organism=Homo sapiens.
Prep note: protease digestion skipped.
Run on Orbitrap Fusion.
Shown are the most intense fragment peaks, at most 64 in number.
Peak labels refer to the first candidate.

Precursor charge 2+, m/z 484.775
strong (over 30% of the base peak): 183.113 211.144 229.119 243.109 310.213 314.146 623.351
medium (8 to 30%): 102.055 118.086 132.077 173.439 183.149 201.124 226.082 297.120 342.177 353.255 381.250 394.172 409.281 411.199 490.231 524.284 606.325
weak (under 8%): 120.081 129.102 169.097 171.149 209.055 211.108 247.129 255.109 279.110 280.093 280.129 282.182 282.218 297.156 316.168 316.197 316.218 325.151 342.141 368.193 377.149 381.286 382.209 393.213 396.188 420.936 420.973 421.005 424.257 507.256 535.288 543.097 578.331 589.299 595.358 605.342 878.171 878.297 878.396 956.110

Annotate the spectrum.
118.09 [y1 +V]; 247.13 [y2 +E]; 243.11 [b2 +NQ]; 314.15 [b3 +A]; 411.20 [b4 +P]; 524.28 [b5 +L]; 623.35 [b6 +V]; 229.12 [y2-H2O]; 226.08 [b2-NH3]; 297.12 [b3-NH3]; 394.17 [b4-NH3]; 507.26 [b5-NH3]; 605.34 [b6-H2O]; 606.33 [b6-NH3]; 595.36 [a6]; 169.10 [int. AP]; 183.15 [int. PL-CO]; 211.14 [int. PL]; 282.18 [int. APL]; 297.16 [int. QAP]; 310.21 [int. PLV]; 381.25 [int. APLV]; 409.28 [int. PLVV]; 102.06 [immonium E]

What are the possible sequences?
NQAPLVVEV
Estimated confidence: confident
Not ruled out: none in contention

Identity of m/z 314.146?
m/z 314.146 is assigned as b3, that is, the first 3 residues (NQA), charge 1+.